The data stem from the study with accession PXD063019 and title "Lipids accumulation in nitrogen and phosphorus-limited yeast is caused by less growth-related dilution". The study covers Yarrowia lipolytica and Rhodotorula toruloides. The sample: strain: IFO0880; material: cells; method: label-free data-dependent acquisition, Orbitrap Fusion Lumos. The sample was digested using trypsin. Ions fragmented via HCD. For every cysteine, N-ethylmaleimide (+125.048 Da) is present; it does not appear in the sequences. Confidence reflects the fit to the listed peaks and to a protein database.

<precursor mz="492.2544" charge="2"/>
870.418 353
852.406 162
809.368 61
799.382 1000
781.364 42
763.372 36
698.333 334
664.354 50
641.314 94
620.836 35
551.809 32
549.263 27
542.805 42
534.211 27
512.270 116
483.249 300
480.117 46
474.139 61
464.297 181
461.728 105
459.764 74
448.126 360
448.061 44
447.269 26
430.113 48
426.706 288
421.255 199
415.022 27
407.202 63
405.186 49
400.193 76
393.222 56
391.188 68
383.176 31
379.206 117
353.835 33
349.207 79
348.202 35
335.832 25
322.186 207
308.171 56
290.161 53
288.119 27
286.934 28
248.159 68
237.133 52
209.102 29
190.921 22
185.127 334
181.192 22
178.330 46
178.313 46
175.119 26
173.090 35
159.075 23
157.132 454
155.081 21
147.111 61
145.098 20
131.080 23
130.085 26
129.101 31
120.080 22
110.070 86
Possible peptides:
1. LATGEYTTK, near certain, 99%
Chemical formula: C43H70N10O16 | Monoisotopic mass: 982.4971 Da | Matched intensity: 61% | Protein match: Orotidine 5'-phosphate decarboxylase (FGENESH: predicted gene_2.190, A0A0K3C9F3) | Protein positions: 158-166 | Organism: Rhodotorula toruloides | Observed mass: 982.494 Da | Peptide ends: one end was not made by the enzyme
Peak assignments:
ion	m/z
y1-H2O	129.101
y1-NH3	130.085
internal-TG-CO	131.080
internal-AT-CO	145.098
y1	147.111
internal-AT-H2O	155.081
a2	157.132
internal-TG	159.075
internal-AT	173.090
b2	185.127
y2	248.159
internal-TGE	288.119
y3	349.207
y7-H2O²⁺	391.188
y7²⁺	400.193
y8-H2O²⁺	426.706
precursor-H2O²⁺	483.249
y4	512.270
y5	641.314
y6	698.333
y7-H2O	781.364
y7	799.382
y8-H2O	852.406
y8	870.418